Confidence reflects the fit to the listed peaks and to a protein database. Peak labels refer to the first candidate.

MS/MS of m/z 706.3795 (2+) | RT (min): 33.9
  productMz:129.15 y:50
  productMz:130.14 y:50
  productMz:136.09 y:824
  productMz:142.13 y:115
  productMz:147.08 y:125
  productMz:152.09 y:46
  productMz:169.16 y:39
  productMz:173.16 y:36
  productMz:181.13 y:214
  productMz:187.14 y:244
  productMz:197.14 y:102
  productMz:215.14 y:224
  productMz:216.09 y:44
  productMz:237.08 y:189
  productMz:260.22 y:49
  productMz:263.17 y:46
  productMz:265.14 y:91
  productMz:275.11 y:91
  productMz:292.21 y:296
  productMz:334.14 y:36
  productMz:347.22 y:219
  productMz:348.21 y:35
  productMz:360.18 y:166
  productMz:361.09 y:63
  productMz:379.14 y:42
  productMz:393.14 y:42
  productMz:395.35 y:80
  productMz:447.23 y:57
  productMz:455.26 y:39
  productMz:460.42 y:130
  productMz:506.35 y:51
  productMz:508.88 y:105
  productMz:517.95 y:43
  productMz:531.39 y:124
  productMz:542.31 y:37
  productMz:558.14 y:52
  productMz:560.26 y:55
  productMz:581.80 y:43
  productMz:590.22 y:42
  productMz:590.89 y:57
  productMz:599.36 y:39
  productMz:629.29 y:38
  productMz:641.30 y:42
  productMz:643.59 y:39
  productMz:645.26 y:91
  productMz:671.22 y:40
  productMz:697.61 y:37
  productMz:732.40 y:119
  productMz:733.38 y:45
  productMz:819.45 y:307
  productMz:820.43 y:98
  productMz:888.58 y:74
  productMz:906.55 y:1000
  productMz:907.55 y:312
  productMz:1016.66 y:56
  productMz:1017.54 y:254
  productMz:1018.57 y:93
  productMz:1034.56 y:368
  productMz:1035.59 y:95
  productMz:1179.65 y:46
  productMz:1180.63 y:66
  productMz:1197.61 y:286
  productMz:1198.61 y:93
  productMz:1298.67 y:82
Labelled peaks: 147.08 (y1), 260.22 (y2), 347.22 (y3), 460.42 (y4), 531.39 (y5), 645.26 (y6), 732.40 (y7), 819.45 (y8), 906.55 (y9), 1034.56 (y10), 517.95 (y10(2+)), 1197.61 (y11), 599.36 (y11(2+)), 1298.67 (y12), 215.14 (b2), 506.35 (b4), 129.15 (y1-H2O), 130.14 (y1-NH3), 888.58 (y9-H2O), 1016.66 (y10-H2O), 1017.54 (y10-NH3), 508.88 (y10-H2O(2+)), 1179.65 (y11-H2O), 1180.63 (y11-NH3), 197.14 (b2-H2O), 360.18 (b3-H2O), 187.14 (a2), 697.61 (parent-H2O(2+)), 136.09 (imm Y), 733.38 (y7 isotope), 820.43 (y8 isotope), 907.55 (y9 isotope), 1018.57 (y10-NH3 isotope), 1035.59 (y10 isotope), 1198.61 (y11 isotope)
Rank 1: LTYQSSSNALSIK - 99%
Elemental formula: C61H102N16O22 | Cleavages seen: 12 of 12 | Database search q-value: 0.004 | Precursor neutral mass: 1410.744 Da | Order not shown by the fragments: none

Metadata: The biological source of the sample is Sus scrofa domesticus. Conditions of this sample: strain: Duroc; material: seminal plasma extracellular vesicles; method: nano-LC C18, Orbitrap Fusion Lumos, positive mode, data-dependent acquisition. Peptides were generated by digestion with trypsin. Fragmented using HCD. Expect fragment mass errors of up to 0.5 m/z.